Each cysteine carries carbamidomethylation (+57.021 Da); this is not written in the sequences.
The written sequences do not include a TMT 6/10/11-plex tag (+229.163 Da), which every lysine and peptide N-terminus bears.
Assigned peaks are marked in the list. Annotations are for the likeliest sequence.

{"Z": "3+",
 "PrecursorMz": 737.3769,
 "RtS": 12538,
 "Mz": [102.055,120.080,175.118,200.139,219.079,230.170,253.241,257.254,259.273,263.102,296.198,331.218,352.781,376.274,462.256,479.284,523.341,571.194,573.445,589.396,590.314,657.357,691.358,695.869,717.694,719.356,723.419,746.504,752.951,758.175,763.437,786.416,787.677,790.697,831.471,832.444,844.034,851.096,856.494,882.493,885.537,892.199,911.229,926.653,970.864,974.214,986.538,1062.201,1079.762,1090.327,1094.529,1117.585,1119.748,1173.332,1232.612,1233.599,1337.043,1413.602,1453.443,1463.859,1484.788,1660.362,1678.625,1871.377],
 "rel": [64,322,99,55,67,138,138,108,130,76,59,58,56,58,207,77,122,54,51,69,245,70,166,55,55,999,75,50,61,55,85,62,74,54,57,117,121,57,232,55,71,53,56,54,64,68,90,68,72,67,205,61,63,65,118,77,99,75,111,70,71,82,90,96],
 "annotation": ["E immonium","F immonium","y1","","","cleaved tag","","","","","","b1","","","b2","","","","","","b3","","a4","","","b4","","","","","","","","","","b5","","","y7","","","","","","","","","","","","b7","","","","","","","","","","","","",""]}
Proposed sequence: TMQEIFDMENNINLLR
Posterior probability: 0.99
Other contenders: none in contention
Elemental formula: C92[13C]4H157N24[15N]O30S2; Precursor error: +0.7 ppm; Protein: Tektin (MGAL_10B037938, A0A8B6HQ37); Order not fixed by the main ion series: F6-D7, M8-E9, N10-L15

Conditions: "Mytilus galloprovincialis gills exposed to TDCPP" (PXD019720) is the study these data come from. Source organism: Mytilus galloprovincialis. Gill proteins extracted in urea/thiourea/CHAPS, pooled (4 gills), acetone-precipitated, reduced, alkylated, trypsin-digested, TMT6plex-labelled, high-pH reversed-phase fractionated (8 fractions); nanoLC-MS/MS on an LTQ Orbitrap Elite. The sample: run type: fraction series; material: gills; mixed conditions: control, solvent control (acetone) and TDCPP 10 µg/L at 7 and 28 days; extract: high pH reversed-phase peptide fraction; fraction: fraction 5. The protein sample was treated with trypsin for digestion. Spectrometer: LTQ Orbitrap Elite.